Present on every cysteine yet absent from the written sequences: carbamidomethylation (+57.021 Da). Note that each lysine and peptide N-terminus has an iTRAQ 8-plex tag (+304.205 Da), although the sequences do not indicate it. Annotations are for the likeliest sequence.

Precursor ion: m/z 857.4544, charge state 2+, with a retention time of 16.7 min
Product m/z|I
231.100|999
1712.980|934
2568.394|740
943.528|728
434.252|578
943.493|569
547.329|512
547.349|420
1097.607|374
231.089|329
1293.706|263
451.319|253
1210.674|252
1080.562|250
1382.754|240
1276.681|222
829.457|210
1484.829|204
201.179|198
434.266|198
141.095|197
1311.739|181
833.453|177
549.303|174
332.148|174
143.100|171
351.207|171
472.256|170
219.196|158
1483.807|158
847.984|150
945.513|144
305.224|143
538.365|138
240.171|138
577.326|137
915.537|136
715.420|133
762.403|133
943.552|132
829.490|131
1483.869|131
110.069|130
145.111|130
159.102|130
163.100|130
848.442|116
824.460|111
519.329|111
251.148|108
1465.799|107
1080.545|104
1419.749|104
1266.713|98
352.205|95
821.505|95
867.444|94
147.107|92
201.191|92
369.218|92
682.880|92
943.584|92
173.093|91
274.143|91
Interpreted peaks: 231.100 is y2 +PD | 332.148 is y3 +T | 434.252 is b1 +E | 547.349 is b2 +L | 715.420 is b4 +PA | 829.457 is b5 +N | 943.528 is b6 +N | 1097.607 is b8 +PG | 1210.674 is b9 +L | 1311.739 is b10 +T | 1382.754 is b11 +A | 1483.807 is b12 +T | 1080.562 is b8-NH3 | 1293.706 is b10-H2O | 1465.799 is b12-H2O | 848.442 is precursor-H2O++ | 274.143 is internal TAT | 369.218 is internal PGLT
Interpretation: ELPANNPGLTATPD, probability 99%
Formula: C67[13C]7H120N19[15N]O26
Precursor mass error: +3.2 ppm

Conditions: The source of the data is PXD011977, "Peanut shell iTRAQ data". Biological source: Arachis hypogaea. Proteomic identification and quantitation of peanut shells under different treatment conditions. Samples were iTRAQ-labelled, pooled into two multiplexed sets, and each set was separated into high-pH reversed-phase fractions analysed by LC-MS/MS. Conditions of this sample: run type: fraction series; material: shell; extract: high-pH reversed-phase peptide fraction; itraq channels: mixed treatment conditions. Peptides were produced with trypsin as the protease. Data acquired on TripleTOF 5600.